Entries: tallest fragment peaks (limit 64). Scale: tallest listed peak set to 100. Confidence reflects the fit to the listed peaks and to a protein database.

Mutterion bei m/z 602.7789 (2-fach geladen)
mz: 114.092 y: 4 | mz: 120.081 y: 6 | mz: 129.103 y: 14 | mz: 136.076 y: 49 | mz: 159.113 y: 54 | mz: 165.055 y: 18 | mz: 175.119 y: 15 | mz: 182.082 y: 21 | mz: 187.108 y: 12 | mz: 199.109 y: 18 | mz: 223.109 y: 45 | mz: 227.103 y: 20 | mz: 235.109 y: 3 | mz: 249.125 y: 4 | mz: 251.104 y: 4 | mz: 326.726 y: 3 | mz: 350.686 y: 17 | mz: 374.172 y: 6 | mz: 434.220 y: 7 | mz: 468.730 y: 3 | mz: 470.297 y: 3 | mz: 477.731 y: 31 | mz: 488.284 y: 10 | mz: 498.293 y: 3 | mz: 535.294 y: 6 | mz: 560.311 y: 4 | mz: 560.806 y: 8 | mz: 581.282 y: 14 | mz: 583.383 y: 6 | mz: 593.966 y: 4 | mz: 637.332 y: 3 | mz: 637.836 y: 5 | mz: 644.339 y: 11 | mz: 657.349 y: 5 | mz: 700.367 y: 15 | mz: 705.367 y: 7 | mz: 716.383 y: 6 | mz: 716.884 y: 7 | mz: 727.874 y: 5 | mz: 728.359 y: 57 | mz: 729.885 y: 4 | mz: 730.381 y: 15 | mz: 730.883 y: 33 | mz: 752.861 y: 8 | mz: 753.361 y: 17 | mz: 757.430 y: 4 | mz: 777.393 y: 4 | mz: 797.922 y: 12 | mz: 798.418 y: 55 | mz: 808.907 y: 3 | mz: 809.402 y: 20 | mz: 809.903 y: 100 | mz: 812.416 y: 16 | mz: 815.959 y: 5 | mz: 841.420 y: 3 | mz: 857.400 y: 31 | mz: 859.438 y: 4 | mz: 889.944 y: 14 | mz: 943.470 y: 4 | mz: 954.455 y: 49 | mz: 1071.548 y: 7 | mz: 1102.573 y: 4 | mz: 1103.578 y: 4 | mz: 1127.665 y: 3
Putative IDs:
1. SYPEFFMQR [99%]
Theoretical neutral mass: 1203.5383 Da; Error: +4.1 ppm; Share of listed intensity explained: 32%; Bond coverage: 5 of 8; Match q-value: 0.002; Specificity: one end was not made by the enzyme
Peak identities:
- 120.08: Imm-F
- 136.08: Imm-Y
- 175.12: y1
- 223.11: a2
- 251.10: b2
- 374.17: internal PEF
- 434.22: y3
- 468.73: y7-H2O++
- 477.73: y7++
- 728.36: y5
- 857.40: y6
- 954.46: y7

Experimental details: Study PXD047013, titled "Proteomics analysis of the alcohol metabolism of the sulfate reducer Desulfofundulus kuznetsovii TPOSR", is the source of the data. This one is from Desulfofundulus sp. TPOSR. Conditions of this sample: strain: TPOSR (DSM 110707); genome: GCF_011393055.1; material: cells; treatment: lactate (20 mM) as electron donor; time: mid-exponential phase. Proteins were cut into peptides with trypsin. Spectra were acquired by HCD fragmentation; the instrument was Orbitrap Exploris 480.